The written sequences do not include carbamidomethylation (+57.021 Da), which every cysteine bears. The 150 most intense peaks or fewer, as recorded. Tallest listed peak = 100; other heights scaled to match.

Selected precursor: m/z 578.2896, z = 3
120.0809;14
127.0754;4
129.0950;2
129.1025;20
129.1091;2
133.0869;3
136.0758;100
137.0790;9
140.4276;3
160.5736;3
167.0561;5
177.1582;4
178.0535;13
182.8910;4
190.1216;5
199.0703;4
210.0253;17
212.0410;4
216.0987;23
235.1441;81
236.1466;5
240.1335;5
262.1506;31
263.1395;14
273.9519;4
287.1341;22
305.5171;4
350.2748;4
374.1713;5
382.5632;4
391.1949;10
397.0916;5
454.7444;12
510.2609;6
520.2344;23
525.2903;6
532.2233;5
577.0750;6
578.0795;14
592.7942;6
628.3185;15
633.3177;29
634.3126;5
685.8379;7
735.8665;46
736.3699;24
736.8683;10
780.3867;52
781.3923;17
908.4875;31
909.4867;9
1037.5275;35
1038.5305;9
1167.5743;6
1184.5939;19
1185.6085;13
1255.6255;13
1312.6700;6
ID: YVTNAFEKFLEESR
Match confidence: 99%
Modifications: none
Precursor error: +0.1 ppm
Marked peaks: F immonium = 120.0809; Y immonium = 136.0758; Y immonium 13C = 137.0790; TN internal = 216.0987; a2 = 235.1441; a2 13C = 236.1466; y2 = 262.1506; b2 = 263.1395; TNA internal = 287.1341; y3-17 = 374.1713; y3 = 391.1949; y7^2 = 454.7444; y8-18^2 = 510.2609; y4 = 520.2344; y9^2 = 592.7942; y10^2 = 628.3185; y5 = 633.3177; y12^2 = 735.8665; y12^2 13C = 736.3699; y12^2 13C2 = 736.8683; y6 = 780.3867; y6 13C = 781.3923; y7 = 908.4875; y7 13C = 909.4867; y8 = 1037.5275; y8 13C = 1038.5305; y9-17 = 1167.5743; y9 = 1184.5939; y10 = 1255.6255

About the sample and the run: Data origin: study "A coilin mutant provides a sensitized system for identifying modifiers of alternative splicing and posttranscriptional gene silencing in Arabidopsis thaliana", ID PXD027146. Organism: Arabidopsis thaliana. Immunoprecipitation-mass spectrometry was used to find proteins that interact with coilin in Arabidopsis. Transgenic seedlings expressing epitope-tagged coilin (coilin-FLAG, FLAG-coilin or coilin-mRed) were used as bait, with anti-FLAG or RFP-trap pull-downs. Sample details: strain: Col-0; material: seedlings; time: 2 weeks old. The proteins had been digested by trypsin. Mass spectrometer Q Exactive, fragmentation HCD.